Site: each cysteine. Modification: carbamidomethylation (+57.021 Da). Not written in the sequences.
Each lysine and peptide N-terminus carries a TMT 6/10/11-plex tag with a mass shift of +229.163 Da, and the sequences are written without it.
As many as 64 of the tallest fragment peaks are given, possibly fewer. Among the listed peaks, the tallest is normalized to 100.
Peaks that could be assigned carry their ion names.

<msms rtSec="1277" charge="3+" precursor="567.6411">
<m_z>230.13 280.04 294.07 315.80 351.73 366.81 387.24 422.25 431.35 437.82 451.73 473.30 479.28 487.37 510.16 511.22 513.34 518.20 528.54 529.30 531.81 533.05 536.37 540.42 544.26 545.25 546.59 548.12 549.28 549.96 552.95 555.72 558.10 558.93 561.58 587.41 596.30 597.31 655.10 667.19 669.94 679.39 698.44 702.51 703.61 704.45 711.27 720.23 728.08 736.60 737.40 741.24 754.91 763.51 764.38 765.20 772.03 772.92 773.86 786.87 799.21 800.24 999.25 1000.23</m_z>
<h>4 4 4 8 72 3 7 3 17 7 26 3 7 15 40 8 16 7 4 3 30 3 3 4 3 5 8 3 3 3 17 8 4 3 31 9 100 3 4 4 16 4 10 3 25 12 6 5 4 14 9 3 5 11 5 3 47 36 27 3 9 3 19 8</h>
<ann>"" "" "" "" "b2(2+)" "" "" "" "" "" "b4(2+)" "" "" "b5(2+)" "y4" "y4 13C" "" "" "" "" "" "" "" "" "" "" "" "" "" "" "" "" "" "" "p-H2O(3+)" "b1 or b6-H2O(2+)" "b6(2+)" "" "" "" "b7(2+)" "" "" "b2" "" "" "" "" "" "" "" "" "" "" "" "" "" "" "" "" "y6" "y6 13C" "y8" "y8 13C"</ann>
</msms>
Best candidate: KDAEAW[Dioxidation]FTSR (high, 90%)
Modified residues: dioxidation on W6; Theoretical neutral mass: 1699.8935 Da; Error: +4.7 ppm; Bond coverage: 5 of 9; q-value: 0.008; Protein match: Keratin, type I cytoskeletal 19 (KRT19, P08727); Location: 265-274; Observed mass: 1699.901 Da

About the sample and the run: The biological source of the sample is Homo sapiens. Urea lysis, in-solution tryptic digestion, SepPAK cleanup, TMT10plex labelling, trimodal mixed-mode fractionation into 32 fractions; DDA multi-notch MS3 on Orbitrap Fusion Lumos, 1 h gradient per fraction. Recorded for this sample: material: cultured cells (cell lysate); medium: RPMI with 10% FBS. Proteolytic enzyme: trypsin. The instrument was Orbitrap Fusion Lumos, and the fragmentation method was CID. Fragments were measured at unit resolution, so match them within 0.5 m/z.